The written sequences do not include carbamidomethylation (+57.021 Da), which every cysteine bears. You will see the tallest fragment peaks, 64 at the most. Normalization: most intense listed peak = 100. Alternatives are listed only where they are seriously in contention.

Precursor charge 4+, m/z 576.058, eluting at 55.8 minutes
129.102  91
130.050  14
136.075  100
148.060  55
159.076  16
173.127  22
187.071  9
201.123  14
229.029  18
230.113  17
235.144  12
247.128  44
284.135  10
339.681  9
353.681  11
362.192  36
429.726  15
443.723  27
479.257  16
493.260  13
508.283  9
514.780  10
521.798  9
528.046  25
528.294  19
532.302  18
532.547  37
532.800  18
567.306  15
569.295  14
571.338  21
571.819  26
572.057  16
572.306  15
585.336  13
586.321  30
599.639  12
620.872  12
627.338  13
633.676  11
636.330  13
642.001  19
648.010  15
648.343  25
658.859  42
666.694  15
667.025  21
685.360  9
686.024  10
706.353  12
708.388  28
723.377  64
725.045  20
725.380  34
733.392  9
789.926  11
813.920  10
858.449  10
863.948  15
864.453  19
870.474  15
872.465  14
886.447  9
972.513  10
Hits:
1) KTQIDHYVGIARDQTKSIVE	high
Modified residues: none
Calculated monoisotopic mass: 2300.2125 Da
Explained intensity: 53%
Cleavages seen: 10 of 19
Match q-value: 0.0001
Protein: Reticulon-3 (RTN3, O95197)
Organism: Homo sapiens
Stretches of unproven order: T2-Q3, I4-D5, G9-T15, K16-S17
Peaks accounted for: 148.060 -> y1 | 247.128 -> y2 | 658.859 -> y12++ | 708.388 -> y13++ | 789.926 -> y14++ | 858.449 -> y15++ | 972.513 -> y17++ | 725.045 -> y19+++ | 586.321 -> b5 | 723.377 -> b6 | 362.192 -> b6++ | 886.447 -> b7 | 443.723 -> b7++ | 493.260 -> b8++ | 863.948 -> b15++ | 648.010 -> b17+++ | 130.050 -> y1-H2O | 569.295 -> b5-NH3 | 706.353 -> b6-NH3 | 353.681 -> b6-NH3++ | 173.127 -> int. SI-CO | 201.123 -> int. SI | 230.113 -> int. TQ | 136.075 -> Imm-Y | 648.343 -> b17+++ isotope | 725.380 -> y19+++ isotope | 864.453 -> b15++ isotope

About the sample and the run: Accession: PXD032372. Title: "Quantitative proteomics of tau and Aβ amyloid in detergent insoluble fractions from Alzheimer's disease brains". Sample: Homo sapiens. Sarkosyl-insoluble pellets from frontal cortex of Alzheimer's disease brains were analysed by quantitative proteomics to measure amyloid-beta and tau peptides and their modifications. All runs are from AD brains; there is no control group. Sample conditions: material: frontal cortex; clinical group: Alzheimer's disease. Protein digestion was performed with Lys-N. Instrument: Orbitrap Eclipse; fragmentation: HCD.